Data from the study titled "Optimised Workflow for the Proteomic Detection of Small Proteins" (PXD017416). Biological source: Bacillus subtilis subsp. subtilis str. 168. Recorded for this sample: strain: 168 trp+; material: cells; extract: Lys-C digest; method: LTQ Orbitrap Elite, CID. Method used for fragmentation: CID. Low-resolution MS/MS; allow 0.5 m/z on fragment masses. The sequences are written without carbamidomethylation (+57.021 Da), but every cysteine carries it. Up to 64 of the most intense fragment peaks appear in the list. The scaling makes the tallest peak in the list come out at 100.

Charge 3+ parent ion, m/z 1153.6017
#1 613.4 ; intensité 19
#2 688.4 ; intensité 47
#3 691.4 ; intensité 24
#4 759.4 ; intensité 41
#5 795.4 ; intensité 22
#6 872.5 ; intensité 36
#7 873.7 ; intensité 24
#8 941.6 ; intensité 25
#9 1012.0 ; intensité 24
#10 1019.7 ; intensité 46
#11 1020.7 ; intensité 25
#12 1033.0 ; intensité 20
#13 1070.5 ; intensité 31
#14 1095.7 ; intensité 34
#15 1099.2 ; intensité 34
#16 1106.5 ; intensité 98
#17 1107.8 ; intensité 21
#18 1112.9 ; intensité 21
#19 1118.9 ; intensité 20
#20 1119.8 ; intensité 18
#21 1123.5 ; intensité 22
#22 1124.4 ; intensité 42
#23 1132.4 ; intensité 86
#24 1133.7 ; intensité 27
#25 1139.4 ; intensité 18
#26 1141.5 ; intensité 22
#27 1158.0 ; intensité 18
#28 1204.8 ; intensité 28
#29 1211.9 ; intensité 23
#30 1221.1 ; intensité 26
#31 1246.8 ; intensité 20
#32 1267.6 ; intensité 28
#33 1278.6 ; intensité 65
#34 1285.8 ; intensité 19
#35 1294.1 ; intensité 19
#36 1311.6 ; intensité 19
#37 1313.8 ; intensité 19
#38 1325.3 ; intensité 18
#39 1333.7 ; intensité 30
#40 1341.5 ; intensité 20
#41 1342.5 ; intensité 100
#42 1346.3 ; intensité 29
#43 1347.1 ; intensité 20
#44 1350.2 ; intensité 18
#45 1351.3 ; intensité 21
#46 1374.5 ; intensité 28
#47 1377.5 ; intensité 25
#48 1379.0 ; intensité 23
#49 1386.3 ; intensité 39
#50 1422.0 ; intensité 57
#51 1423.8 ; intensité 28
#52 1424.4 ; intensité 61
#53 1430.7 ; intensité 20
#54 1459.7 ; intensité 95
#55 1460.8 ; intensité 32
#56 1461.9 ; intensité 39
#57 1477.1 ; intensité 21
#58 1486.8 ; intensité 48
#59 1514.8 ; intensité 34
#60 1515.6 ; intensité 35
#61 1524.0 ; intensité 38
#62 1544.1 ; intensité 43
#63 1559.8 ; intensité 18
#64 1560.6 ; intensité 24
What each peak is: y(6)+ at 688.4; y(7)+ at 759.4; y(8)+ at 872.5; y(8)+ 13C at 873.7; y(9)+ at 1019.7; y(9)+ 13C at 1020.7; b(10)+ at 1070.5; y(10)+ at 1132.4; b(24)++ at 1294.1; y(14)+ at 1559.8
Peptide matches:
#1 DRIIMLGSAIDDNVANSIVSQLLFLAAEDPEK selected as M+1, probability 50%
#2 DRIIMLGSAIDDN[+0.9840]VANSIVSQLLFLAAEDPEK, probability 15%
#3 DRIIMLGSAIDDNVAN[+0.9840]SIVSQLLFLAAEDPEK, probability 10%
#4 DRIIMLGSAIDDNVANSIVSQ[+0.9840]LLFLAAEDPEK, probability 5%
Source protein: ATP-dependent Clp protease proteolytic subunit (clpP, P80244); Organism: Bacillus subtilis; Measured neutral mass: 3457.783 Da (M+1 peak)